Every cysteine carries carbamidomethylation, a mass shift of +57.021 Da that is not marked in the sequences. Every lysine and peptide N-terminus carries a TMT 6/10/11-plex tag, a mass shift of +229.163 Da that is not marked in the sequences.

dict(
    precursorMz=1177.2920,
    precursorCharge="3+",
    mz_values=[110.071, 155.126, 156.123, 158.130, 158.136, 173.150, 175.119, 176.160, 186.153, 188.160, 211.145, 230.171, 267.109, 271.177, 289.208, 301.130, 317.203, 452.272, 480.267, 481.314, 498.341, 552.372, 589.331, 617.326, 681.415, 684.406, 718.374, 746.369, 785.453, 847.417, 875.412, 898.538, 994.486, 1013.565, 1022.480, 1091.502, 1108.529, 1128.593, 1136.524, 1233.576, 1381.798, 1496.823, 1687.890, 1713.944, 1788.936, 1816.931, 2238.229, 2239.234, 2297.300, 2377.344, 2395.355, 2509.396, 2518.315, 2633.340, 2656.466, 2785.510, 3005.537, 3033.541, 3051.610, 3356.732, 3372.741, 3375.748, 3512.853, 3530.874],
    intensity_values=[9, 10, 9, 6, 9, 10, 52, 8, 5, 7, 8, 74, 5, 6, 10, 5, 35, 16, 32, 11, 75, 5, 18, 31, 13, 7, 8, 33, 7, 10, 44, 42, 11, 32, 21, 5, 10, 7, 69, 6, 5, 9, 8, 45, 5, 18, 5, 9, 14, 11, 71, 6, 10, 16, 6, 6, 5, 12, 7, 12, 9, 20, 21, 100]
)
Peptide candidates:
* SYHEEFNPPKEPMKDDITGEPLIR (confident, 99%)
Chemical formula: C150[13C]12H252N35[15N]3O47S
Cleavages seen: 17 of 23
Species: Homo sapiens
Neutral mass: 3528.854 Da
Residues the ladder does not order: P9-K10, P12-K14, G19-E20, P21-I23
What each peak is: 110.071 -> Imm-H; 175.119 -> y1; 211.145 -> int PL; 230.171 -> intact tag; 267.109 -> int HE; 271.177 -> y2-NH3; 289.208 -> a1; 301.130 -> int YH; 317.203 -> b1; 452.272 -> a2; 480.267 -> b2; 481.314 -> y4-NH3; 498.341 -> y4; 552.372 -> int PPK; 589.331 -> a3; 617.326 -> b3; 681.415 -> int PPKE; 684.406 -> y6; 718.374 -> a4; 746.369 -> b4; 785.453 -> y7; 847.417 -> a5; 875.412 -> b5; 898.538 -> y8; 994.486 -> a6; 1013.565 -> y9; 1022.480 -> b6; 1108.529 -> a7; 1128.593 -> y10; 1136.524 -> b7; 1233.576 -> b8; 1687.890 -> b10; 1713.944 -> y13; 1788.936 -> a11; 1816.931 -> b11; 2297.300 -> y16; 2377.344 -> y17-NH3

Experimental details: Source organism: Homo sapiens. The sample: strain: iPSC line with NKX2-1 GFP and SFTPC tdTomato reporters; material: iPSC-derived alveolar epithelial type 2 cells; genotype: doxycycline-inducible KRAS G12D in AAVS1; extract: whole proteome; tmt mix: doxycycline vs vehicle. The enzyme used for digestion was trypsin. Acquisition was done on Q Exactive HF-X. The software merged each recognised isotope cluster into one peak at charge 1.